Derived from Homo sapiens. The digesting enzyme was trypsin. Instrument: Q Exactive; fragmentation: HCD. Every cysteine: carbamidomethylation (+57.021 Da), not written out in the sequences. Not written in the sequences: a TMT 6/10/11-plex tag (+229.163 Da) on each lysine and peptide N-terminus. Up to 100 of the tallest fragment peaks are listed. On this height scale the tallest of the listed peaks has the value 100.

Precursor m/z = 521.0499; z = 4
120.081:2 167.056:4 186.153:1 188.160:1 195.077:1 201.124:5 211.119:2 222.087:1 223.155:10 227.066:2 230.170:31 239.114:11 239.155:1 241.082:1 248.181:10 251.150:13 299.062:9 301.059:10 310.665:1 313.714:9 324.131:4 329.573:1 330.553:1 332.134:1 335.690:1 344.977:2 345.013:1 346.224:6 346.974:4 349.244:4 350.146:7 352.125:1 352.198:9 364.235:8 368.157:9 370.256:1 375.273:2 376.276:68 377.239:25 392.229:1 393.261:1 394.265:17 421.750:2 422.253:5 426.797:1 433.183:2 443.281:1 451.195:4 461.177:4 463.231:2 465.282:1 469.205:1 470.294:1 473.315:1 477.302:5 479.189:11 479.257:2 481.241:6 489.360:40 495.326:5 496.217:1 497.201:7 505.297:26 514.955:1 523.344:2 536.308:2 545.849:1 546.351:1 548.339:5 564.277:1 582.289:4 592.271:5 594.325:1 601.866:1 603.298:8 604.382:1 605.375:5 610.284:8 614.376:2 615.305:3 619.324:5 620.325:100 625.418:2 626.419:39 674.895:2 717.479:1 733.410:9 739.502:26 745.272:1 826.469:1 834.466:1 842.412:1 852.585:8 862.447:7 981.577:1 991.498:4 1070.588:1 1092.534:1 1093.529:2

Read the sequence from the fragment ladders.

Precursor m/z 521.0499, charge 4+, neutral mass 2080.170 Da.

For the y series, read from the C-terminus and start from water plus a proton (19.018):
y1 376.276: +357.258 = K(+229.16)
y2 489.360: +113.084 = L/I
y3 626.419: +137.059 = H
y4 739.502: +113.083 = L/I
y5 852.585: +113.083 = L/I
The whole peptide (MH+) lies 1228.59 above the last y ion, matching a gap (residues unknown)

For the b series, read from the N-terminus and start from a proton (1.007):
b1 377.239: +376.232 = F with the terminal +229.16
b2 505.297: +128.058 = Q
b3 620.325: +115.028 = D
b4 733.410: +113.085 = L/I
b5 862.447: +129.037 = E
b6 991.498: +129.051 = E
b7 1092.534: +101.036 = T

The complement of y 852.585 lies 137.07 from b 1092.534: H

It matches FQDIEETHLIHIK, which is 2080.172 Da by calculation. The mass differences alone cannot distinguish L from I.

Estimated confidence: confident, 99%
Ion assignments: {"F immonium": 120.081, "int(TH-CO)": 211.119, "int(HL-CO)": 223.155, "intact tag": 230.170, "int(TH)": 239.114, "int(HL)": 251.150, "y3²⁺": 313.714, "y6³⁺": 330.553, "a1": 349.244, "int(ETH-H2O)": 350.146, "int(THL)": 352.198, "y7³⁺": 364.235, "int(ETH)": 368.157, "y4²⁺": 370.256, "y1": 376.276, "b1": 377.239, "y5²⁺": 426.797, "int(THLI)": 465.282, "a2": 477.302, "int(ETHL)": 481.241, "y2": 489.360, "y6²⁺": 495.326, "int(EETH)": 497.201, "b2": 505.297, "y7²⁺": 545.849, "y7²⁺+i": 546.351, "b3-NH3": 603.298, "b8²⁺": 615.305, "b3": 620.325, "y3": 626.419, "y9²⁺": 674.895, "b4": 733.410, "y4": 739.502, "y5": 852.585, "b5": 862.447, "b6": 991.498, "b7": 1092.534, "b7+i": 1093.529}